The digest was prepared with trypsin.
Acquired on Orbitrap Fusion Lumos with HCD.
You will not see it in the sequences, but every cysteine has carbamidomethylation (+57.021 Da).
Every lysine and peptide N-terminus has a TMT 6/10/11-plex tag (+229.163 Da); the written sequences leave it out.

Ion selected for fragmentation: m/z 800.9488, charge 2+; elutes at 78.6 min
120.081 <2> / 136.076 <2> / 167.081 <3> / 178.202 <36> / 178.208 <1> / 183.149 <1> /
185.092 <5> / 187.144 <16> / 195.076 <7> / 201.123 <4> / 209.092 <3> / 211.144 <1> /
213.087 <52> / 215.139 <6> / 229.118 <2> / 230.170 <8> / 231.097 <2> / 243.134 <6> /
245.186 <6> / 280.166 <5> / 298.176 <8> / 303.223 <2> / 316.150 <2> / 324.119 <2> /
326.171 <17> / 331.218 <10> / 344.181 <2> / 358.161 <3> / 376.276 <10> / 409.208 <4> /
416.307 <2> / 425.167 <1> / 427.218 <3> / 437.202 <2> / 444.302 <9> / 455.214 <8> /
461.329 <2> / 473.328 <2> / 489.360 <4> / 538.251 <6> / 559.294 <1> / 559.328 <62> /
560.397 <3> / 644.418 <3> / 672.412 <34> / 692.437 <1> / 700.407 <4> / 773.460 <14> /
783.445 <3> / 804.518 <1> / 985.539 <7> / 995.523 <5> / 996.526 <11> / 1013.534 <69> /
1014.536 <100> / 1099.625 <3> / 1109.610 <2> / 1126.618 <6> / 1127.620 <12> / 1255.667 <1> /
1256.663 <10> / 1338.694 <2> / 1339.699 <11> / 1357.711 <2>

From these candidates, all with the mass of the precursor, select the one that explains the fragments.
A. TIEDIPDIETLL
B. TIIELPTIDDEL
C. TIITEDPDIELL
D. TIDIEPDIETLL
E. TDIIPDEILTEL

Option D. b and y ions that find a matching peak: 6 for A, 2 for B, 3 for C, 8 for D and 5 for E.

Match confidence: 99%
Identified fragments: b7 at 1013.534 | b3 at 559.328 | b4 at 672.412 | int PDI at 326.171 | b1 at 331.218 | b2 at 444.302 | intact tag at 230.170 | int DIEP at 455.214 | a7 at 985.539 | b8 at 1126.618 | y2 at 245.186 | b7-H2O at 995.523 | a4 at 644.418 | int DIE at 358.161 | b5-H2O at 783.445 | b10-H2O at 1338.694 | a2 at 416.307 | a1 at 303.223 | int IET at 344.181 | b9 at 1255.667